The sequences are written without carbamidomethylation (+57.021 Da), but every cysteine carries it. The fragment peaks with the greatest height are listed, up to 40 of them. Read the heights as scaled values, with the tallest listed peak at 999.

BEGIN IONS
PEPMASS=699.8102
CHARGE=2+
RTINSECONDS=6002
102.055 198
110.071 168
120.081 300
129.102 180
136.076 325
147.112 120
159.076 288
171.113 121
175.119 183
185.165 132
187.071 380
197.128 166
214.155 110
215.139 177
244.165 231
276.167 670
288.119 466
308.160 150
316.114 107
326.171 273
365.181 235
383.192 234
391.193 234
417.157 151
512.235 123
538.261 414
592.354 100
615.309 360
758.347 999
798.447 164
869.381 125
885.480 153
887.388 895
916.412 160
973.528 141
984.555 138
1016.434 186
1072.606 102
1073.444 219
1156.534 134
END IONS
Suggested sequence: [Gln->pyro-Glu]-QITGEEGYFDTR, 99%
Chemical formula: C61H87N15O23
Monoisotopic mass: 1397.6099 Da
Precursor error: -2.9 ppm
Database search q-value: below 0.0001
Explained peaks: 758.347 = y6; 887.388 = y7; 276.167 = y2; 288.119 = internal TGE; 538.261 = y4; 187.071 = internal GE; 136.076 = immonium Y; 120.081 = immonium F; 159.076 = internal TG; 326.171 = b3; 365.181 = b4-H2O; 383.192 = b4; 391.193 = y3; 1073.444 = y9; 102.055 = immonium E; 1016.434 = y8; 175.119 = y1; 215.139 = internal IT; 197.128 = a2; 308.160 = b3-H2O; 869.381 = y7-H2O; 512.235 = b5; 316.114 = internal GEE

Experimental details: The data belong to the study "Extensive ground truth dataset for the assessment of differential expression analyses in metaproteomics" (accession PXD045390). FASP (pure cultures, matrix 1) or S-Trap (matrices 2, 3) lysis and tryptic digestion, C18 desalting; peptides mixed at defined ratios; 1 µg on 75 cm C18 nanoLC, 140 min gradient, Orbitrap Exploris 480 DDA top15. Peptides were produced with trypsin as the protease. Mass spectrometer Orbitrap Exploris 480, fragmentation HCD.